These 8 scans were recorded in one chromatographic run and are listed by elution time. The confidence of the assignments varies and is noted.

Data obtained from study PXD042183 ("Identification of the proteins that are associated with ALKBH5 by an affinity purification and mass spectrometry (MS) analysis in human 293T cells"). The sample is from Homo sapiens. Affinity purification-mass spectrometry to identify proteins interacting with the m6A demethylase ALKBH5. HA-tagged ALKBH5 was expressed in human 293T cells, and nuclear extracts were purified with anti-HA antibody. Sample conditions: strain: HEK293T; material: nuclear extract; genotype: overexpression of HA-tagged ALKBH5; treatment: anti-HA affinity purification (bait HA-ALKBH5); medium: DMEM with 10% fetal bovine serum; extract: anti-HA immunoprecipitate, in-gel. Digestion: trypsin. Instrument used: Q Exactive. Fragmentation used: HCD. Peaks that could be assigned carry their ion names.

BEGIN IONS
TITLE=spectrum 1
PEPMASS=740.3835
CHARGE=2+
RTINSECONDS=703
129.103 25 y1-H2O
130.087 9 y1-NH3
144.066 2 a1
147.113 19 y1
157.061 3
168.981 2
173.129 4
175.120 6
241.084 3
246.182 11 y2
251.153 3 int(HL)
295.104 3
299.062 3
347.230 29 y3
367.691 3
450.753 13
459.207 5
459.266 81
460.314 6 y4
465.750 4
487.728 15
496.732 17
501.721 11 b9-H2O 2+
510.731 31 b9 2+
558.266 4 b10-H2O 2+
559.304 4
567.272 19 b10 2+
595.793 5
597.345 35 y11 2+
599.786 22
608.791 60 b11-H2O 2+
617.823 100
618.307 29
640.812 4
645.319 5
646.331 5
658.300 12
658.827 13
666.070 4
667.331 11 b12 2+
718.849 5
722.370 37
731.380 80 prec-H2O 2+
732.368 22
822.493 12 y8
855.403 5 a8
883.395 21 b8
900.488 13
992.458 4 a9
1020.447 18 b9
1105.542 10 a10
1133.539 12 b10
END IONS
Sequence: [Acetyl]-EDSQRPGAHLTVK [more likely than not, 80%]; else something unlisted [less likely, 20%]

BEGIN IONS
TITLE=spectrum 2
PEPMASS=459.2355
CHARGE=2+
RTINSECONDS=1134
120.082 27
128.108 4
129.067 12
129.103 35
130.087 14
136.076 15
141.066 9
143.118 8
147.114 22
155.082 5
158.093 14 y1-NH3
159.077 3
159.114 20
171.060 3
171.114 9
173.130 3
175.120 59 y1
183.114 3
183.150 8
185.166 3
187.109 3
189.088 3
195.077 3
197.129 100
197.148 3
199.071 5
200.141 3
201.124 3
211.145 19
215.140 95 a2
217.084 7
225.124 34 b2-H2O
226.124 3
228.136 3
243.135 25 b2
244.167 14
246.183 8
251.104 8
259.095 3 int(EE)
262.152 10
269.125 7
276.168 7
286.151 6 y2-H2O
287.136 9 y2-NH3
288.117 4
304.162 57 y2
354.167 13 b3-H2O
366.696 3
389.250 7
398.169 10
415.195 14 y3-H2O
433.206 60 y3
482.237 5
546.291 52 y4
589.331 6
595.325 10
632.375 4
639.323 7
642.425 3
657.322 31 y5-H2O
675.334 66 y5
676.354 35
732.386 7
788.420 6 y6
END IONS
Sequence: ELEIEER [highly likely, 90%]

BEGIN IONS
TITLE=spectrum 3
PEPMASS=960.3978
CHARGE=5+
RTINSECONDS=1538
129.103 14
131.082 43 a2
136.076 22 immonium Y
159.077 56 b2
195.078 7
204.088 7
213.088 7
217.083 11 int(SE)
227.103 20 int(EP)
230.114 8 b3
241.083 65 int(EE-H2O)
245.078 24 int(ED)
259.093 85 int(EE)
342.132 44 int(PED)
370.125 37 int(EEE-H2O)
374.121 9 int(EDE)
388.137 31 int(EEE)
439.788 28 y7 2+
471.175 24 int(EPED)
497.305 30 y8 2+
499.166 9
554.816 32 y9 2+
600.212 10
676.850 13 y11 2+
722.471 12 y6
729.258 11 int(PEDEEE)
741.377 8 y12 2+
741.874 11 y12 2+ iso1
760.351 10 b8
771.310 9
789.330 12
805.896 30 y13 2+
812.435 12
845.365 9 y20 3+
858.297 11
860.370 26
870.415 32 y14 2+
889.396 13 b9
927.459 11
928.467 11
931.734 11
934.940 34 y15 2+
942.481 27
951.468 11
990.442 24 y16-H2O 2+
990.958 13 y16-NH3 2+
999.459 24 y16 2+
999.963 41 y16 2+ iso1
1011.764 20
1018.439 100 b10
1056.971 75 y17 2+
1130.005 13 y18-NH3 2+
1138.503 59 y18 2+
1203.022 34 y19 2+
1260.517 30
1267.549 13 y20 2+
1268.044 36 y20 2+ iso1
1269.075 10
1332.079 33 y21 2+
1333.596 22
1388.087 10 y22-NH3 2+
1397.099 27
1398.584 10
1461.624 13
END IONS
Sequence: SAAGSEKEEEPEDEEEEEEEEEYDEEEEEEDDDRPPKKPR via the M+2 peak [almost certain, 99%]

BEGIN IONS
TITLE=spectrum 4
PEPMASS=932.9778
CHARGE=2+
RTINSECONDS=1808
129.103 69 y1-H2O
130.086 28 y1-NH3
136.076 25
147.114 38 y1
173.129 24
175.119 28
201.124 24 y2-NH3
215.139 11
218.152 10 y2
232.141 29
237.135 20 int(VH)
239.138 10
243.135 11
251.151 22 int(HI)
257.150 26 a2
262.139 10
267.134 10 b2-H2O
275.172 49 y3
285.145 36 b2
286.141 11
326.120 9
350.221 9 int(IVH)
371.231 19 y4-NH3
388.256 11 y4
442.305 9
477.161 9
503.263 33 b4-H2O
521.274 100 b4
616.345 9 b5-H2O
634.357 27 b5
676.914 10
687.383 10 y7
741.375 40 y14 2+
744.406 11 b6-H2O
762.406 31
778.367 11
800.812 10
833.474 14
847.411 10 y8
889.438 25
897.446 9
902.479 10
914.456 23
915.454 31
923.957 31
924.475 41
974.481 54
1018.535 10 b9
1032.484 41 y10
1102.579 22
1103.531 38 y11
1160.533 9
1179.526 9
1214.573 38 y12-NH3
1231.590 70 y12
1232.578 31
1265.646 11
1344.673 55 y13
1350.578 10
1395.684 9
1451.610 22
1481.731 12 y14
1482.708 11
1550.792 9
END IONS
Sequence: [Acetyl]-EIVHIQAGQC[Carbamidomethyl]GNQIGAK [about even, 45%]; else [Acetyl]-EIVHLQAGQC[Carbamidomethyl]GNQIGAK [about even, 45%]; else something unlisted [less likely, 10%]
The sequence fits with Ile and with Leu.

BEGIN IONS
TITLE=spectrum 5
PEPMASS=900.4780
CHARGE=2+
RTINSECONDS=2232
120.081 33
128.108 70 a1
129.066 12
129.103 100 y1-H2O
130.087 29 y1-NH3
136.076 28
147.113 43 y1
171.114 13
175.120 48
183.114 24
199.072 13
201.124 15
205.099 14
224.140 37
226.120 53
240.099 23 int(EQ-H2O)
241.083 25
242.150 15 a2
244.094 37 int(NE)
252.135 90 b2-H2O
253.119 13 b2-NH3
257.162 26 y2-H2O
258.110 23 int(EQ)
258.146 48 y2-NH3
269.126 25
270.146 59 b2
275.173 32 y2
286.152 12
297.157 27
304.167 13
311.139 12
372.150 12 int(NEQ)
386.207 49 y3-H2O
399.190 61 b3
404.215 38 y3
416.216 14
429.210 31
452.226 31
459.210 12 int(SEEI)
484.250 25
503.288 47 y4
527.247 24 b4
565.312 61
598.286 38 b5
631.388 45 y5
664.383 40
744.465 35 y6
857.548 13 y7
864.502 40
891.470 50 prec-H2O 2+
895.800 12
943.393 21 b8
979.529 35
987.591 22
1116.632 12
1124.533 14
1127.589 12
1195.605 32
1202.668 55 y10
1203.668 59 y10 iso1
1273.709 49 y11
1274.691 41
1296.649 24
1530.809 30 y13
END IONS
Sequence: [Acetyl]-LNEQASEEILKVEQK [highly likely, 85%]; else something unlisted [less likely, 15%]

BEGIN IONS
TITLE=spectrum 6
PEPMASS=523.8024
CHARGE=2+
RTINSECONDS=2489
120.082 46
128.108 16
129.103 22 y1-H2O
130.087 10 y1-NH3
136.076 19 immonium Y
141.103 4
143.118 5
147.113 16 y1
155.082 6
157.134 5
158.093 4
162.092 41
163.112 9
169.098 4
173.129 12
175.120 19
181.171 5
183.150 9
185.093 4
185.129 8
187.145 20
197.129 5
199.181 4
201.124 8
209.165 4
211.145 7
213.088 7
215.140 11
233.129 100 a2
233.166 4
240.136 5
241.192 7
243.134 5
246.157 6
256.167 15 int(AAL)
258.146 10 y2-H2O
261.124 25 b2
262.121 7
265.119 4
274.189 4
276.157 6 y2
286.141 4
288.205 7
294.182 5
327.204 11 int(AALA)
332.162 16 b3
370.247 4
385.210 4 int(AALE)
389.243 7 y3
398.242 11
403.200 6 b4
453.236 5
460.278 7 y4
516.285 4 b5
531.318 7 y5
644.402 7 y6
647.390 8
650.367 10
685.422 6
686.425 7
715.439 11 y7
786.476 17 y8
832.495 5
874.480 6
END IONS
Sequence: [Delta:H(2)C(2)]-AYAALAALEK [highly likely, 85%]; else something unlisted [less likely, 15%]

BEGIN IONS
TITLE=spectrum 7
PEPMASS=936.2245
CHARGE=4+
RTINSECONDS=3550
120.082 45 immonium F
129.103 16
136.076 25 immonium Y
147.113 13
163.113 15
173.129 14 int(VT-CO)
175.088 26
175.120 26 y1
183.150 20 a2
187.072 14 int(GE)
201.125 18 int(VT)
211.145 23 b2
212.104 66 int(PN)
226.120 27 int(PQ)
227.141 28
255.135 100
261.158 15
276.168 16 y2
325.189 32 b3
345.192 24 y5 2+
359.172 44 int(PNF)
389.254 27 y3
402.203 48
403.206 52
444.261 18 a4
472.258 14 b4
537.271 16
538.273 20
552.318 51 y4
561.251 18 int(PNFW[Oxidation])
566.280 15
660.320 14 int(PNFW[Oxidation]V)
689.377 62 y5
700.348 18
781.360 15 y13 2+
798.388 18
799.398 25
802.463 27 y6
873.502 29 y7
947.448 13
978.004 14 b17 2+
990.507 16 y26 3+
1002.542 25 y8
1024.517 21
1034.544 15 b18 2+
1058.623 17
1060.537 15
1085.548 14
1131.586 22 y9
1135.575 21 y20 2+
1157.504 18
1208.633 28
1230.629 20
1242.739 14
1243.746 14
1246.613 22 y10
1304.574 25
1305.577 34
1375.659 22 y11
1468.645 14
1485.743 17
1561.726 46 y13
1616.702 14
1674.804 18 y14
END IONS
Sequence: IPNFW[Oxidation]VTTFVNHPQVSALLGEEDEEALHYLTR [more likely than not, 65%]; else something unlisted [less likely, 35%]

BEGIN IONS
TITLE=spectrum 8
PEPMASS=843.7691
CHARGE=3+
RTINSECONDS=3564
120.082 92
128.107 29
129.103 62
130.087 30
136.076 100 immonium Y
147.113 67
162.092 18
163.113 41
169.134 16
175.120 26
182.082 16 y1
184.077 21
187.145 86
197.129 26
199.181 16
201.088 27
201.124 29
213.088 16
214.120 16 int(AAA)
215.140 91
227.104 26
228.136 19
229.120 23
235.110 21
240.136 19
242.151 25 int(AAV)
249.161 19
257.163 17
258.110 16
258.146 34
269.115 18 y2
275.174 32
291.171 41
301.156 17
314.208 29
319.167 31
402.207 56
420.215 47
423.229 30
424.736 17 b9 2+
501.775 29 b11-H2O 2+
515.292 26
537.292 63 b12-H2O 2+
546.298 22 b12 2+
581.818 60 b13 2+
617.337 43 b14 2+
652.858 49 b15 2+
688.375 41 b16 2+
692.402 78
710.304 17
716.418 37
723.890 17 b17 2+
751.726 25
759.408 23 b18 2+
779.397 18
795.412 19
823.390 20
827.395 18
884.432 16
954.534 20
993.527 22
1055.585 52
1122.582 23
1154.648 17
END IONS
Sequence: HLLPTSGAAATAAAAAAAAAAVTAASTSY [highly likely, 90%]
Specificity: one end was not made by the enzyme